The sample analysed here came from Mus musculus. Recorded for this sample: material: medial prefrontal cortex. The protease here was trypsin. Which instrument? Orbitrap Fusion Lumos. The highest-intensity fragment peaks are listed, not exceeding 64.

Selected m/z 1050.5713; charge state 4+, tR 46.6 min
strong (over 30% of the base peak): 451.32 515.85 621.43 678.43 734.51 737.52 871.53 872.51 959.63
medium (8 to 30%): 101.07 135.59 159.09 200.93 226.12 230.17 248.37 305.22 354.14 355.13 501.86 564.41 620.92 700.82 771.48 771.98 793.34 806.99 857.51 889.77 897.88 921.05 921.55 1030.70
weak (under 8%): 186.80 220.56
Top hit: (+304.21)-K(+304.21)PPVPLDWAEVQSQGEANADQQNEPQLGLK(+304.21)
Confidence: 90%
Modified residues: a TMTpro tag on the N-terminus, a TMTpro tag on K1 and a TMTpro tag on K30
Molecular formula: C167[13C]21H299N43[15N]6O58
Calculated monoisotopic mass: 4198.2480 Da
Precursor error: +1.9 ppm
Matched intensity: 80%
Cleavages seen: 13 of 29
Source protein: SUMO-activating enzyme subunit 2 (Uba2, Q9Z1F9)
Protein positions: 277-306
Order not fixed by the main ion series: P2-V4, P5-L6, Q12-E24, P25-Q26
Fragment ions:
737.52 → b1
621.43 → y3
959.63 → y6
451.32 → y1
678.43 → b7^2
871.53 → b10^2
734.51 → y4
515.85 → b4^2
226.12 → internal PQ
1030.70 → b4
806.99 → b9^2
921.55 → b11^2 M+1
305.22 → whole tag
771.98 → b8^2 M+1
921.05 → b11^2
771.48 → b8^2
101.07 → imm. Q
564.41 → y2
159.09 → imm. W
620.92 → b6^2